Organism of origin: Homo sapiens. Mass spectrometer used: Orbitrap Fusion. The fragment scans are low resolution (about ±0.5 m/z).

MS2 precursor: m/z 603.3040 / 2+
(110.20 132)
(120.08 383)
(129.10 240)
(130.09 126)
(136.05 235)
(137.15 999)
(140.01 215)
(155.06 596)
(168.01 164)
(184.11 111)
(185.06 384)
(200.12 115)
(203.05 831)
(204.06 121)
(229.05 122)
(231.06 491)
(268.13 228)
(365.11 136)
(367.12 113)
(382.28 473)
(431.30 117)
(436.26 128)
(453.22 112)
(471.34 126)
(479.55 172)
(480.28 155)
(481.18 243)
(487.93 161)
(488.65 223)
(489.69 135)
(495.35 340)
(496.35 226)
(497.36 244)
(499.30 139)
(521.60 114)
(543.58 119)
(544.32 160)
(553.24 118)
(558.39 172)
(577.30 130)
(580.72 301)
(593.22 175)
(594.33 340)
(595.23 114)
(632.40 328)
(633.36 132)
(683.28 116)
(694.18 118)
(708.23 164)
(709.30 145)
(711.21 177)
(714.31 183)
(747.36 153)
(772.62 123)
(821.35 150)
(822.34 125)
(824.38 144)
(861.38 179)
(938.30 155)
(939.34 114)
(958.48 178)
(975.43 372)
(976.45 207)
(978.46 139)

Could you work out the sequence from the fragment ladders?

The neutral mass is 1204.593 Da for the 2+ precursor at m/z 603.3040.

Start at 19.018 (water plus a proton) and follow the y series from the C-terminus:
y(n) 155.06: +136.04 = unidentified residues
y(n) 268.13: +113.07 = L/I
y(n) 382.28: +114.15 = N
y(n) 495.35: +113.07 = L/I
y(n) 632.40: +137.05 = H
y(n) 747.36: +114.96 = D
y(n) 861.38: +114.02 = N
y(n) 975.43: +114.05 = N
Whole peptide (MH+) minus the last y ion: 230.17 = a gap consistent with D + D, or E + T, or M + V

The b-ion series, read from the N-terminus, with a start of 1.007 (one proton):
b2 231.06: +230.05 = a gap consistent with D + D, or E + T, or M + V
b(n) 711.21: +480.15 = unidentified residues
b(n) 824.38: +113.17 = L/I
b(n) 938.30: +113.92 = N
From the last b ion up to MH+ less water: 249.29 = unidentified residues

Result: (230.05 Da)NNDHLNL(136.04 Da), incomplete where a mass is shown. L stands for leucine or isoleucine, which have the same mass.

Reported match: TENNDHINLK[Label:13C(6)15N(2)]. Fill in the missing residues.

TE accounts for the 230.05 gap (calc. 230.090).
K[Label:13C(6)15N(2)] accounts for the 136.04 gap (calc. 136.109).
Whole peptide: calculated 1204.593 Da, measured 1204.593.

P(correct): 99%
Fragment assignments: 137.15 = y1-H2O, 155.06 = y1, 203.05 = a2, 231.06 = b2, 268.13 = y2, 382.28 = y3, 431.30 = y7 2+, 495.35 = y4, 594.33 = prec-H2O 2+, 632.40 = y5, 633.36 = y5 13C, 694.18 = b6-NH3, 711.21 = b6, 747.36 = y6, 824.38 = b7, 861.38 = y7, 938.30 = b8, 939.34 = b8 13C, 975.43 = y8, 976.45 = y8 13C